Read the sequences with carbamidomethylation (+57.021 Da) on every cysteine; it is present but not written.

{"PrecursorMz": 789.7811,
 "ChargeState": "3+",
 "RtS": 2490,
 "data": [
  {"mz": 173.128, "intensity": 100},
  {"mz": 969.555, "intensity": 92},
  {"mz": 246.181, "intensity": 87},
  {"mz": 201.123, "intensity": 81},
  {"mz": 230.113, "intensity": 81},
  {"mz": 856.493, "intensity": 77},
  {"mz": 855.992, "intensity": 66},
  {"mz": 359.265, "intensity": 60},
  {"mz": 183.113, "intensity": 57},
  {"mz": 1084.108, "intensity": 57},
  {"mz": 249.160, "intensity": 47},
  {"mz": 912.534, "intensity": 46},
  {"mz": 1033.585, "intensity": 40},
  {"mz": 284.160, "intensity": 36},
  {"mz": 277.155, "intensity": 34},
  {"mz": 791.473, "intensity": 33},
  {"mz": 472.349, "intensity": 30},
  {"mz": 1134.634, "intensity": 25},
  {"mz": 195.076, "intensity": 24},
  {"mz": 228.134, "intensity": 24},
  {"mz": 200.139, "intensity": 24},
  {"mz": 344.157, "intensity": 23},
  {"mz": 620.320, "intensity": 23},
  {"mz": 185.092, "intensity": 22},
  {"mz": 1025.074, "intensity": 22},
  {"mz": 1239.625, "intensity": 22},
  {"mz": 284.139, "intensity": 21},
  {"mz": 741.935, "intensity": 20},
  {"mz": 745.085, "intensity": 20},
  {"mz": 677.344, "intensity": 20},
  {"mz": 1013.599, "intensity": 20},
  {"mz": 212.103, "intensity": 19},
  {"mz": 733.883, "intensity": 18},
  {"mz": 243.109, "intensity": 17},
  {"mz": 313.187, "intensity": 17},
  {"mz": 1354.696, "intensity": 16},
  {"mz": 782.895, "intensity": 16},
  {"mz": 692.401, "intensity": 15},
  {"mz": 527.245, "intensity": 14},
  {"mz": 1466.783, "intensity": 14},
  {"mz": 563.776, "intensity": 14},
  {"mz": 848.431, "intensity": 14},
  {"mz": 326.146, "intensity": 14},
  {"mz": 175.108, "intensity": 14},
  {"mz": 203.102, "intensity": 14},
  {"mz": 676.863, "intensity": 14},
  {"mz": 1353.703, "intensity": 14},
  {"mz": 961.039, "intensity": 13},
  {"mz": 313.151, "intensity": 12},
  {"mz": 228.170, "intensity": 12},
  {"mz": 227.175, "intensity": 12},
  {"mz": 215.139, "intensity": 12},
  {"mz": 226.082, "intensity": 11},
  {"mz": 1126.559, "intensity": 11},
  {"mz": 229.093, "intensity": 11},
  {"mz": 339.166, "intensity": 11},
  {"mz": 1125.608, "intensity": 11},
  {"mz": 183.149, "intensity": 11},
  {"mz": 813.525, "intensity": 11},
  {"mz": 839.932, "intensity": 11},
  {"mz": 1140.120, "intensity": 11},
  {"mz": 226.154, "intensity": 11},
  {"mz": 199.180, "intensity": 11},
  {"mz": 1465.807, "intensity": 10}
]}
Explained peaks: a2+ = 173.128; int TT-CO = 175.108; b2-H2O+ = 183.113; int TT-H2O = 185.092; int LL-CO = 199.180; int NL-CO = 200.139; b2+ = 201.123; int TT = 203.102; int TQ-H2O = 212.103; int LL = 227.175; int NL = 228.134; y2-H2O+ = 228.170; int NN = 229.093; int TQ = 230.113; int QN = 243.109; y2+ = 246.181; b3-H2O+ = 284.160; int TQN-H2O = 326.146; int TQN = 344.157; y3+ = 359.265; y4+ = 472.349; b5-NH3+ = 527.245; y12++ = 692.401; y13++ = 741.935; y14++ = 791.473; y7+ = 813.525; y15++ = 855.992; y15++ iso1 = 856.493; y16++ = 912.534; y17-NH3++ = 961.039; y17++ = 969.555; y9+ = 1013.599; y18-NH3++ = 1025.074; y18++ = 1033.585; y19++ = 1084.108; y20++ = 1134.634
Suggested sequence: VTTQNLEVVRVDAENNLLLVK (99%)
PTMs: none
Precursor mass error: +1.9 ppm
Intensity explained: 73%
Bonds covered: 14 of 20
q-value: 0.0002
Protein: Large ribosomal subunit protein uL3 (rplC, C7GD05)
Protein's organism: Roseburia intestinalis
Measured neutral mass: 2366.321 Da
Stretches of unproven order: R10-D12, A13-E14, N15-L17, V20-K21

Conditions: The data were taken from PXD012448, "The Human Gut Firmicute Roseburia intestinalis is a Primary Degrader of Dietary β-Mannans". The sample was sourced from Roseburia intestinalis L1-82. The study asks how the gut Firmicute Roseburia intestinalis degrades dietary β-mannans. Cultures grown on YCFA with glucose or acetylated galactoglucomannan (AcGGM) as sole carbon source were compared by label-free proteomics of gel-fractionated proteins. Conditions of this sample: strain: L1-82; genome: PRJNA30005; medium: YCFA with 0.5% acetylated galactoglucomannan; time: mid-exponential phase. Protease: trypsin. The spectra come from Q Exactive, and fragmentation was by HCD.